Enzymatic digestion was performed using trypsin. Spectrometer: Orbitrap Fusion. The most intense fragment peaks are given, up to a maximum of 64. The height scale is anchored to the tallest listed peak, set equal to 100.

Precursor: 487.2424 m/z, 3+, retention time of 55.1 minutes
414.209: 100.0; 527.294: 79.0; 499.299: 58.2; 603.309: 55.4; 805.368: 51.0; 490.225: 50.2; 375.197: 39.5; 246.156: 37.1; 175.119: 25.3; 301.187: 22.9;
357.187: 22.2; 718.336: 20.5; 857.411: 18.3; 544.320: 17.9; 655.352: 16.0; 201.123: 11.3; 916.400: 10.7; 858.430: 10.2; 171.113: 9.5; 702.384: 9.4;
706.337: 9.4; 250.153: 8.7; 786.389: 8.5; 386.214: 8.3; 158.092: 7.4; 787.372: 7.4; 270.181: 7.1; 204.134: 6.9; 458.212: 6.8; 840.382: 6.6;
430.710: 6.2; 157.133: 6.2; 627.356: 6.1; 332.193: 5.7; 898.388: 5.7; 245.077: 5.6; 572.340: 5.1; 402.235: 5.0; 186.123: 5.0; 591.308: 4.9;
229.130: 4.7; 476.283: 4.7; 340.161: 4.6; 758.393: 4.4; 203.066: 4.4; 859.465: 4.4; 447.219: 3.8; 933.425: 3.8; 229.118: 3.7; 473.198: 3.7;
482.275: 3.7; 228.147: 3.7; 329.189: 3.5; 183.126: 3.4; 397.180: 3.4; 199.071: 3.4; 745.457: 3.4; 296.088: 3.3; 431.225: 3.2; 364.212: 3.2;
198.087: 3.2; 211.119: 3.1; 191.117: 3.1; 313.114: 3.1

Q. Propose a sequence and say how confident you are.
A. RAEGIQSDLDEAR
Confidence: confident, 99%

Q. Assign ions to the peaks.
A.
175.119,y1
246.156,y2
375.197,y3
490.225,y4
603.309,y5
718.336,y6
805.368,y7
933.425,y8
228.147,b2
357.187,b3
414.209,b4
527.294,b5
655.352,b6
857.411,b8
158.092,y1-NH3
229.130,y2-NH3
473.198,y4-NH3
916.400,y8-NH3
458.212,y8-H2O^2
211.119,b2-NH3
340.161,b3-NH3
397.180,b4-NH3
840.382,b8-NH3
386.214,a4
499.299,a5
627.356,a6
171.113,internal-GI
201.123,internal-DL-CO
203.066,internal-SD
229.118,internal-DL
245.077,internal-DE
Likely co-fragmented peptide: AFRPGQEVAVTPGK [z=3] - y2 204.134, y3 301.187, y4 402.235, y6 572.340, b7 786.389